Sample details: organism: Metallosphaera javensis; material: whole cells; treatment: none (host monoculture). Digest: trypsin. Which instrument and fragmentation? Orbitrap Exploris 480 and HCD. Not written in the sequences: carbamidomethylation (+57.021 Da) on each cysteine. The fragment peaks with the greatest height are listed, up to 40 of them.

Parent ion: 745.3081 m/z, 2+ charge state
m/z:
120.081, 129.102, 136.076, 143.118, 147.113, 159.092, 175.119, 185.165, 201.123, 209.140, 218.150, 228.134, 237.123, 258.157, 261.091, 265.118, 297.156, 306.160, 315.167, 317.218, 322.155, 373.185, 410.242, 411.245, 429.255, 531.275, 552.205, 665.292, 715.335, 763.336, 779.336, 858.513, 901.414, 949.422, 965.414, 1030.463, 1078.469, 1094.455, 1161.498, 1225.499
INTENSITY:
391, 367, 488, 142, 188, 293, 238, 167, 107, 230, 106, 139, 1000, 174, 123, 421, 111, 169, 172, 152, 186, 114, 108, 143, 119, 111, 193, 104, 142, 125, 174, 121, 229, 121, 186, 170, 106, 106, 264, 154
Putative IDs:
- TYMEWNIDDM[Oxidation]R (confidence 99%)
Elemental formula: C63H92N16O22S2; Precursor mass error: +0.2 ppm; Share of listed intensity explained: 60%; Backbone bonds with an ion: 8 of 10; Observed mass: 1488.602 Da; Order taken from the database: T1-Y2
Assignments: immonium Y (136.076), immonium W (159.092), y_1 (175.119), int NI (228.134), a_2 (237.123), y_2-CH4SO (258.157), int ME (261.091), b_2 (265.118), y_2 (322.155), y_3-CH4SO (373.185), y_4 (552.205), y_5 (665.292), y_6-CH4SO (715.335), y_6 (779.336), y_7-CH4SO (901.414), y_7 (965.414), y_8-CH4SO (1030.463), y_8 (1094.455), y_9-CH4SO (1161.498), y_9 (1225.499)